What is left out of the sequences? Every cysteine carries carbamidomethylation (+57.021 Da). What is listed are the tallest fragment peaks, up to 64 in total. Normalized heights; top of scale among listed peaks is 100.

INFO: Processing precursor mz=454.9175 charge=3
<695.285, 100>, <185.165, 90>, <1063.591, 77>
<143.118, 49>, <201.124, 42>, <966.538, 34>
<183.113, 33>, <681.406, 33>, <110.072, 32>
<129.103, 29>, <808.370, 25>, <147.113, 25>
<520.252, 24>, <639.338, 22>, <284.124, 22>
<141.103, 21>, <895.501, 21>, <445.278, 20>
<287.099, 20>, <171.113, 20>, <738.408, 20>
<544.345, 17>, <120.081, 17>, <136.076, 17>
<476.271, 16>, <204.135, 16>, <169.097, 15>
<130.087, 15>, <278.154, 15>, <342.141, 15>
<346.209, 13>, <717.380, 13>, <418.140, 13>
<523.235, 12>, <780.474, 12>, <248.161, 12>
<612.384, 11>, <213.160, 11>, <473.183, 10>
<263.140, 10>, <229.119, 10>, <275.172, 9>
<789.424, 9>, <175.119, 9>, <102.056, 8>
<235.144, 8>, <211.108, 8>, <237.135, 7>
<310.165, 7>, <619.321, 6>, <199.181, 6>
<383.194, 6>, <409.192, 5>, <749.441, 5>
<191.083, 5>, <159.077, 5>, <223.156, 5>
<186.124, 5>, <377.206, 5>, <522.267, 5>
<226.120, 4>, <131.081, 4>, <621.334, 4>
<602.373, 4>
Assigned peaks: y1 at 147.113; y2 at 204.135; y3 at 275.172; y4 at 346.209; y5 at 445.278; y6 at 544.345; y7 at 681.406; y8 at 780.474; y9 at 895.501; y10 at 966.538; y11 at 1063.591; b2 at 229.119; y1-H2O at 129.103; y1-NH3 at 130.087; y2-H2O at 186.124; b2-H2O at 211.108; a1 at 102.056; a2 at 201.124; internal PAD at 284.124; internal PADV at 383.194; internal PADVH at 520.252; internal PADVHV at 619.321; immonium H at 110.072
First choice: EVAPADVHVVAAGK
Conf.: very strong
Modified residues: none; Molecular formula: C60H99N17O19; Calculated mass: 1361.7303 Da; Error: +0.3 ppm; Matched intensity: 41%; Cleavages seen: 12 of 13; Protein: Proline--tRNA ligase (proS1, A0ABY3YXE9); Protein's organism: Streptomyces rimosus; Observed mass: 1361.731 Da

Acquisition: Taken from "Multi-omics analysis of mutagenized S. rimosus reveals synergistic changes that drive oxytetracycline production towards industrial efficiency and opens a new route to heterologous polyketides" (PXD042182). The origin of the sample is Streptomyces rimosus subsp. rimosus. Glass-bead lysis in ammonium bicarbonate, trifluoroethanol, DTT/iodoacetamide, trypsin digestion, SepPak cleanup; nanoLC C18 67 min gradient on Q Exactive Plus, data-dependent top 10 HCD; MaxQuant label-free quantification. Recorded for this sample: material: cells. Proteins were cut into peptides with trypsin. Multiply charged fragments may be listed at their singly charged m/z, since the data were charge-deconvoluted.